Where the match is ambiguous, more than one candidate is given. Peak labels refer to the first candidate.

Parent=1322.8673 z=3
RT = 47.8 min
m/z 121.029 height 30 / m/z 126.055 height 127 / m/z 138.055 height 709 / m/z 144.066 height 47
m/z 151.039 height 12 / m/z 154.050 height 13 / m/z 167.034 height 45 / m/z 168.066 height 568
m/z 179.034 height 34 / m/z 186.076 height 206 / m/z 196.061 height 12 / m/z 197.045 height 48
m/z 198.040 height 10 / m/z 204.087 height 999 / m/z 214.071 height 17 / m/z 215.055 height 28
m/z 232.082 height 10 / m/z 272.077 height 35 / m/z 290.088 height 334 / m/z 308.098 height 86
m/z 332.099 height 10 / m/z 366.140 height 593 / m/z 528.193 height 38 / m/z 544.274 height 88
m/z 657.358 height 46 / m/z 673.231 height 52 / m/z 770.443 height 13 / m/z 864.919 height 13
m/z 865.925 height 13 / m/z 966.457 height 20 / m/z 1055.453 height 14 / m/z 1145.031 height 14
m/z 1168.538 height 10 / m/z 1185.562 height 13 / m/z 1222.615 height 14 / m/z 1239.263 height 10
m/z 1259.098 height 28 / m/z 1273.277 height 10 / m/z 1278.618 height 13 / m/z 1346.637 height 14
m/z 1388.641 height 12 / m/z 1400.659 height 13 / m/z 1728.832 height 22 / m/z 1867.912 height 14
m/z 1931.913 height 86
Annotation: 138.055 HexNAc fragment oxonium, 144.066 HexNAc fragment oxonium, 168.066 HexNAc-2H2O oxonium, 186.076 HexNAc-H2O oxonium, 204.087 HexNAc oxonium, 290.088 NeuGc-H2O oxonium, 308.098 NeuGc oxonium, 366.140 HexHexNAc oxonium, 528.193 Hex2HexNAc oxonium, 544.274 y5, 657.358 y6, 770.443 y7, 864.919 Y0²⁺, 966.457 Y1²⁺, 1055.453 b10-NH3, 1168.538 b11-NH3, 1185.562 b11, 1222.615 y11, 1728.832 Y0, 1931.913 Y1
Top candidate: YTGN[Glycan:HexNAc4Hex5NeuGc2]ASAM[Oxidation]FILPDQGK at M+1 90%
Mods: an N-glycan of composition HexNAc4Hex5NeuGc2 on N4 and oxidation on M8
Theoretical neutral mass: 3964.5811 Da
Intensity explained: 86%
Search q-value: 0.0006
Observed mass: 3965.580 Da (M+1 peak)

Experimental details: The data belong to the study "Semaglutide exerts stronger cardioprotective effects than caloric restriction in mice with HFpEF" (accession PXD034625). Sample source (organism): Mus musculus. Recorded for this sample: material: blood plasma. Digestion was done with trypsin. MS2 fragmentation method: HCD.